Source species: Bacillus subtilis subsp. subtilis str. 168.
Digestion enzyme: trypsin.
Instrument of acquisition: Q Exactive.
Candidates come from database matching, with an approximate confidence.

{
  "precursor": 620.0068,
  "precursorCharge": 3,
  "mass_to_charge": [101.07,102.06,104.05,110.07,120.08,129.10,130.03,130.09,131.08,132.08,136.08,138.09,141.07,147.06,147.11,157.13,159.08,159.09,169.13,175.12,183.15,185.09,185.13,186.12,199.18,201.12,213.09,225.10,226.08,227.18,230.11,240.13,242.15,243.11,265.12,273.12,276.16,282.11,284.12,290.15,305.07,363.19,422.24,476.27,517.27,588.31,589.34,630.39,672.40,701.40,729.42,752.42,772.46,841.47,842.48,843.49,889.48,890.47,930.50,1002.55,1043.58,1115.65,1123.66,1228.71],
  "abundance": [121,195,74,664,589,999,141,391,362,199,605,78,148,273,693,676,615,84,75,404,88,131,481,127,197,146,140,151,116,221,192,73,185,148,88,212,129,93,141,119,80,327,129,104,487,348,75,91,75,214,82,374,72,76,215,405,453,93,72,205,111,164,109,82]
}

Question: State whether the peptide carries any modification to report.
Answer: Modifications to report: none.

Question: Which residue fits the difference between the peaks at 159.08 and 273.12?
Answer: The residue matching the gap of 114.04 is asparagine (N), residue mass 114.04.

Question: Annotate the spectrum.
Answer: 147.11 (y1 +K); 276.16 (y2 +E); 363.19 (y3 +S); 476.27 (y4 +L); 752.42 (y6 +YL); 889.48 (y7 +H); 1002.55 (y8 +L); 1115.65 (y9 +L); 729.42 (y13^2); 159.08 (b2 +TG); 273.12 (b3 +N); 129.10 (y1-H2O); 130.09 (y1-NH3); 841.47 (y15-H2O^2); 141.07 (b2-H2O); 131.08 (a2); 230.11 (TGA internal); 242.15 (GAL internal); 101.07 (immonium Q); 102.06 (immonium E); 110.07 (immonium H); 136.08 (immonium Y)

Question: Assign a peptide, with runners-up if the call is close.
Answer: {"TGNQTGALLLHYLLSEK": "99%"}

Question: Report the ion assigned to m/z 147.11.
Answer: The signal at m/z 147.11 is annotated y1: the last residue (K), charge 1+.

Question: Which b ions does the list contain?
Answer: b2 and b3.